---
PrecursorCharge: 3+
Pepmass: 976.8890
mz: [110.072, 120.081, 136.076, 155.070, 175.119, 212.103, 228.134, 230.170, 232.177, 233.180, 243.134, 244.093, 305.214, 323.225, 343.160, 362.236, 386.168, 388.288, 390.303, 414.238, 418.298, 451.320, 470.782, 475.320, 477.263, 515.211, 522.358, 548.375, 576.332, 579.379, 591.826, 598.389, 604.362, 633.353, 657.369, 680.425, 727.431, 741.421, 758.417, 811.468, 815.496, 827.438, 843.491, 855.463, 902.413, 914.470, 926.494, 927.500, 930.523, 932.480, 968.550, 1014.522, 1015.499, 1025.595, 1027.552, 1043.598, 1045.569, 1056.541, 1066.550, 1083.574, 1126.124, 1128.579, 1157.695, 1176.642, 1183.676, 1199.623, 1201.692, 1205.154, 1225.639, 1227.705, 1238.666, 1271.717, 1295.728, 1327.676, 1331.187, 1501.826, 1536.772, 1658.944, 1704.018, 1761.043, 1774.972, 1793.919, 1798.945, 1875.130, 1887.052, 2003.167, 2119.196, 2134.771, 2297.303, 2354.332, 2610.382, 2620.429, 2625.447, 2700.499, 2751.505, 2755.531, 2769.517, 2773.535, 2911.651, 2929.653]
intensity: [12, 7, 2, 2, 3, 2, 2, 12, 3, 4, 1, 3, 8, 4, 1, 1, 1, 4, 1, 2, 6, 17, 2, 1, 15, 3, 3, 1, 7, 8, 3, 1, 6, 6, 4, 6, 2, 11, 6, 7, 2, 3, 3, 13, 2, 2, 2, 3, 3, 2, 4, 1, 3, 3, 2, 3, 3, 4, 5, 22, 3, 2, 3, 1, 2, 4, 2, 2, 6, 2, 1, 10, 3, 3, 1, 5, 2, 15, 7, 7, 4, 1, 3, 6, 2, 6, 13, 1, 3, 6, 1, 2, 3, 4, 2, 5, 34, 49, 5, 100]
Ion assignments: intact tag = 305.21; b1 = 362.24; y1 = 451.32; b2 = 477.26; y2 = 522.36; b3 = 576.33; y3 = 579.38; b4 = 633.35; y4 = 680.43; y5 = 811.47; a6 = 815.50; b6 = 843.49; y6 = 926.49; b7 = 930.52; b8-H2O = 1025.60; b8 = 1043.60; y9 = 1225.64; b10 = 1271.72; b11 = 1704.02; b12 = 1761.04; b14 = 2003.17
Peptide call: [TMTpro]-GDVGPLSLIDK[TMTpro]GLEDMTGAK[TMTpro], almost certain
Modified residues: a TMTpro tag on the N-terminus, a TMTpro tag on K11 and a TMTpro tag on K20
Molecular formula: C110[13C]21H221N25[15N]6O40S
Monoisotopic mass: 2927.6459 Da
Protein: Reticulon (RTN1, A0A9F2WD47)
Residues: 129-148
Organism: Python bivittatus
Stretches of unproven order: P5-L6, I9-D10, L13-E14

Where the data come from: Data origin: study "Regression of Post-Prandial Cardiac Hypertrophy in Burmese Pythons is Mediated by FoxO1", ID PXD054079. The material is from Python bivittatus. Sample details: material: heart ventricle tissue; mixed: pooled feeding timepoints (TMT multiplex). Proteins were digested with trypsin. Recorded on Q Exactive HF-X. Multiply charged fragments may be listed at their singly charged m/z, since the data were charge-deconvoluted.